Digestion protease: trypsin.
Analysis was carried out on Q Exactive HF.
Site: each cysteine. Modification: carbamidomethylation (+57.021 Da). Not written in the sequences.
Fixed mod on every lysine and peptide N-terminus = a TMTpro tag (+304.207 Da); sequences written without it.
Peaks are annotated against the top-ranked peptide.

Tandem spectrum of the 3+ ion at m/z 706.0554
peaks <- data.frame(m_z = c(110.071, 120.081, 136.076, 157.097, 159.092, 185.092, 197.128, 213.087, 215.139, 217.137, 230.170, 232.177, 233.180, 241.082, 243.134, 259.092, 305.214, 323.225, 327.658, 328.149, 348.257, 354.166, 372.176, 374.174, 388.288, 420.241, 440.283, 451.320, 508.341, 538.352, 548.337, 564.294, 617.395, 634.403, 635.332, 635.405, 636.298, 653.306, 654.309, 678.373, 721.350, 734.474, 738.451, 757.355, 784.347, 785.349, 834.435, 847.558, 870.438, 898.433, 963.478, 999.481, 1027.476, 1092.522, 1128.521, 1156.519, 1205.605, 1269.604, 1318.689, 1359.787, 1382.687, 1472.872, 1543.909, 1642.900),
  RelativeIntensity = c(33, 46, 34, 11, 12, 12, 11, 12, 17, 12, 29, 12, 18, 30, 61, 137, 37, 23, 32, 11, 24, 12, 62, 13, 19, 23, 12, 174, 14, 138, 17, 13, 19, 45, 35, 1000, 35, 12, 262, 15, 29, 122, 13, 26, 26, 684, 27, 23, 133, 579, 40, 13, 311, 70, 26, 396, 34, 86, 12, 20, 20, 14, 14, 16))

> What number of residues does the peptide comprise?
It has 13 residues.

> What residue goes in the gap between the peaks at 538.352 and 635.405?
For a gap of 97.053, the match is proline (P), with residue mass 97.053.

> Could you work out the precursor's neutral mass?
2115.144 Da, where the mass equals 3 times (m/z − 1.00728).

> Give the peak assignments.
157.097 int PS-CO, 185.092 int PS, 197.128 int VP, 215.139 int IE-CO, 241.082 int EE-H2O, 243.134 int IE, 259.092 int EE, 305.214 intact tag, 354.166 int IEE-H2O, 372.176 int IEE, 374.174 int MIE, 420.241 b1, 451.320 y1, 538.352 y2, 617.395 y3-H2O, 635.405 y3, 636.298 b3-H2O, 654.309 b3, 721.350 b4-CH4SO, 734.474 y4, 757.355 a4, 785.349 b4, 834.435 b5-CH4SO, 847.558 y5, 870.438 a5, 898.433 b5, 963.478 b6-CH4SO, 999.481 a6, 1027.476 b6, 1092.522 b7-CH4SO, 1128.521 a7, 1156.519 b7, 1205.605 b8-CH4SO, 1269.604 b8, 1318.689 b9-CH4SO, 1382.687 b9

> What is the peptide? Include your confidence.
DSM[Oxidation]MIEELLVPSK
Assignment confidence: very strong, 99%
Runners-up: n/a

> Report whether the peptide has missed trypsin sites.
Zero missed sites.

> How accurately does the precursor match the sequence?
Taking 706.0557 as the calculated m/z, the error equals -0.4 ppm.

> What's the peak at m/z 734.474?
That peak, m/z 734.474, is y4: the last 4 residues (VPSK), charge 1+.